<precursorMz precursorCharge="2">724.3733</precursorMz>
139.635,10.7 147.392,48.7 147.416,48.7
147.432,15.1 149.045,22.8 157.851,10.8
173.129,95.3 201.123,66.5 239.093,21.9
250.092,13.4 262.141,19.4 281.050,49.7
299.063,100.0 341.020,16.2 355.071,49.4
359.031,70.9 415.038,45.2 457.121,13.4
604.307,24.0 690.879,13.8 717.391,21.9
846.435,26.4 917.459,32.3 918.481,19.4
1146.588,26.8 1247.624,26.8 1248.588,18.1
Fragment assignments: y5 604.307 | y6 +L 717.391 | y7 +E 846.435 | y8 +A 917.459 | y10 +TQ 1146.588 | y11 +T 1247.624 | b2 +TV 201.123 | a2 173.129
Proposed sequence: TVTTQAELTQNNK (high)
Modified residues: none | Cleavages seen: 6 of 12 | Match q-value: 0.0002 | Protein match: Structural maintenance of chromosomes protein (LOC113499145, A0A7E5W3U5) | Protein's organism: Trichoplusia ni | Observed mass: 1446.732 Da | Order not shown by the fragments: T1-V2, T4-Q5, T9-K13

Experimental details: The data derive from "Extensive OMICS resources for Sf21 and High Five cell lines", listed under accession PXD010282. Organisms in this study: Spodoptera frugiperda and Trichoplusia ni. The sample: strain: High Five; material: cells; extract: tryptic peptides, high pH reversed-phase prefractionated; method: MaxQuant Andromeda peak list, HCD FTMS. The digesting enzyme was trypsin. Fragments with a clear isotope pattern were recalculated as singly charged ions.